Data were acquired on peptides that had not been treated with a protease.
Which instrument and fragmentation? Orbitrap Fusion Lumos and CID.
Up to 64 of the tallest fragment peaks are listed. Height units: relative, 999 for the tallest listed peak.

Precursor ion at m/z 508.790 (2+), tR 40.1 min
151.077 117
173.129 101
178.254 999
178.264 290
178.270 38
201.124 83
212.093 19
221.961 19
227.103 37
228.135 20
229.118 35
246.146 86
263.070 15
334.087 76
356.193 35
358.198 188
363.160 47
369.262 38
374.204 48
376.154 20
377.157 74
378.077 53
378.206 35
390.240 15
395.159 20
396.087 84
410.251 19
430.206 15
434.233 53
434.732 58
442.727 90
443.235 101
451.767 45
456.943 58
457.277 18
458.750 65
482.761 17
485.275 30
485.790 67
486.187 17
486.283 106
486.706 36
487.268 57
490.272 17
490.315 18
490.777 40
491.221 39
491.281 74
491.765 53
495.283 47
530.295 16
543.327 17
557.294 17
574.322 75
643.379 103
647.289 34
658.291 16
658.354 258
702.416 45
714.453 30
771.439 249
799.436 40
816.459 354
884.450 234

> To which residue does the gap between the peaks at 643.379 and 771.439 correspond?
Difference 128.060, in line with glutamine (Q) (residue mass 128.059).

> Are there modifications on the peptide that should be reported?
Negative.

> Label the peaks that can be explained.
y2 +NL at 246.15, y3 +Q at 374.20, y5 +SL at 574.32, y6 +K at 702.42, y7 +N at 816.46, b2 +SL at 201.12, b5 +NKS at 530.30, b6 +L at 643.38, b7 +Q at 771.44, y2-H2O at 228.14, y2-NH3 at 229.12, y3-H2O at 356.19, y5-NH3 at 557.29, y7-NH3 at 799.44, b8-NH3^2+ at 434.73, a2 at 173.13, int. KSLQ at 457.28

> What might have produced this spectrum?
SLNKSLQNL
Confidence in the match: 99%
Likely also present: RLVSSDPEI, 2+, precursor 508.27. Ions: y3 at 358.20, b3 at 369.26, b5 at 543.33, y6 at 647.29, b6 at 658.35, b8 at 884.45